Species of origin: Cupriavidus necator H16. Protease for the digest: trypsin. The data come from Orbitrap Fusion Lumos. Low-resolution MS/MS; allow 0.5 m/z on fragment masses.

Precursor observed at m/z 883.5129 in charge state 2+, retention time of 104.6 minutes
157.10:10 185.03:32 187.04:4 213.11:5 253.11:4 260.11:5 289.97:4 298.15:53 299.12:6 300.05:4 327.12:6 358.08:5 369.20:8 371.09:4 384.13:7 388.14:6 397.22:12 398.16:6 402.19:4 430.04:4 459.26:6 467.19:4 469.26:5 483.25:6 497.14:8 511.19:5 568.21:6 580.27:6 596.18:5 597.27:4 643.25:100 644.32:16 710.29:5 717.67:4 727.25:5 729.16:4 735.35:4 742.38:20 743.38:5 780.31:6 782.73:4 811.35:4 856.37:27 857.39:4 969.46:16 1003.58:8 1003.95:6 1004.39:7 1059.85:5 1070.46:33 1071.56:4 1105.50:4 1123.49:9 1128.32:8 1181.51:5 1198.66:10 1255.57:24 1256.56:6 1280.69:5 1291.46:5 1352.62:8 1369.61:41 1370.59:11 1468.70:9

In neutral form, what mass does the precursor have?
Result 1765.011 Da; calc: (m/z − 1.00728) × 2.

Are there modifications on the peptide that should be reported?
No modification to report.

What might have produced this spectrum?
- AILVNGQTLNVPSAQIK - high

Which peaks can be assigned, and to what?
y6 643.25, b3 298.15, y13 1369.61, y10 1070.46, b2 185.03, y8 856.37, y12 1255.57, y7 742.38, y9 969.46, y6 isotope 644.32, b4 397.22, y13 isotope 1370.59, y11 1198.66, a2 157.10, b11 1123.49, y14 1468.70, a4 369.20, y13-NH3 1352.62, b8-NH3 780.31, a5 483.25, y3 388.14, y12 isotope 1256.56, b6 568.21, y4 459.26, b5 511.19, y11-NH3 1181.51, y2 260.11, y7 isotope 743.38, y10 isotope 1071.56, y3-NH3 371.09, b11-H2O 1105.50, y8 isotope 857.39

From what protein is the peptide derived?
Small ribosomal subunit protein uS4 (rpsD, Q0K644), residues 123 to 139.